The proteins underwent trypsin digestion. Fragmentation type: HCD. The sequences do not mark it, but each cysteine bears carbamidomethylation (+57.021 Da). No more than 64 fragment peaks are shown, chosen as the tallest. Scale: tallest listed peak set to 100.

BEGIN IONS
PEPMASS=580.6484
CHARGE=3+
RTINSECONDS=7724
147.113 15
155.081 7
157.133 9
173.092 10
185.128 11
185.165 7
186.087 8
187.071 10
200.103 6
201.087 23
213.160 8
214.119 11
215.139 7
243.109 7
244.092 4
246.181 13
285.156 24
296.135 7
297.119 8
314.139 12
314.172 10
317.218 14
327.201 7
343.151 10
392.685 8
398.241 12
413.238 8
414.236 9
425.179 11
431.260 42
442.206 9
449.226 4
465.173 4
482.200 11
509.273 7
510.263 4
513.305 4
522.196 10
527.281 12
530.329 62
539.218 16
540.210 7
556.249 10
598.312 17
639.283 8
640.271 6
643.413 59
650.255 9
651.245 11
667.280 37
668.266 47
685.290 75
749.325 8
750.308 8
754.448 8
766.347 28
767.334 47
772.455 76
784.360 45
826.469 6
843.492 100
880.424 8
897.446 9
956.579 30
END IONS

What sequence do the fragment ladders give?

Since the precursor at m/z 580.6484 has charge 3+, its neutral mass is 1738.923 Da.

y series | from C-terminus | start H2O + H+ (19.018):
y1 147.113: +128.095 = K
y2 246.181: +99.068 = V
y3 317.218: +71.037 = A
y4 431.260: +114.042 = N
y5 530.329: +99.069 = V
y6 643.413: +113.084 = L/I
y7 772.455: +129.042 = E
y8 843.492: +71.037 = A
y9 956.579: +113.087 = L/I
Step from the last y ion to MH+: 783.35 = unidentified residues

b ions: N-terminus first, starting mass one proton (1.007):
b2 200.103: +199.096 = tentatively A + Q, order unknown
b4 442.206: +242.103 = tentatively N + Q, order unknown
b? 556.249: +114.043 = a gap consistent with N, or G + G
b? 685.290: +129.041 = E
b? 784.360: +99.070 = V
b? 897.446: +113.086 = L/I

Reading, N- to C-terminus: [gap 199.096][gap 242.103][gap 114.043]EVLAELVNAVK (unresolved stretches are given as masses). L is written for L/I.

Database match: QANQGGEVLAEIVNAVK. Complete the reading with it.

QA weighs 199.096, for the gap of 199.096.
NQ weighs 242.102, for the gap of 242.103.
GG weighs 114.043, for the gap of 114.043.
The whole peptide comes to 1738.921 Da, against 1738.923 measured.

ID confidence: 0.99
Peak identities: 843.492 y8; 772.455 y7; 685.290 b7; 530.329 y5; 643.413 y6; 668.266 b7-17; 767.334 b8-17; 784.360 b8; 431.260 y4; 667.280 b7-18; 956.579 y9; 766.347 b8-18; 285.156 int. VNA; 201.087 int. AE; 539.218 b6-17; 147.113 y1; 317.218 y3; 246.181 y2; 398.241 int. IVNA; 482.200 b5-17; 425.179 b4-17; 214.119 int. VN; 185.128 int. LA; 314.172 int. LAE; 187.071 int. GE; 173.092 int. AE-28; 556.249 b6; 157.133 int. LA-28; 414.236 y4-17; 897.446 b9; 442.206 b4; 213.160 int. VL; 297.119 b3-17; 186.087 int. AN; 754.448 y7-18; 880.424 b9-17; 413.238 int. EVLA; 185.165 int. VL-28; 243.109 int. NQ; 327.201 int. IVN; 296.135 b3-18; 826.469 y8-17; 200.103 b2; 244.092 int. GGE; 513.305 y5-17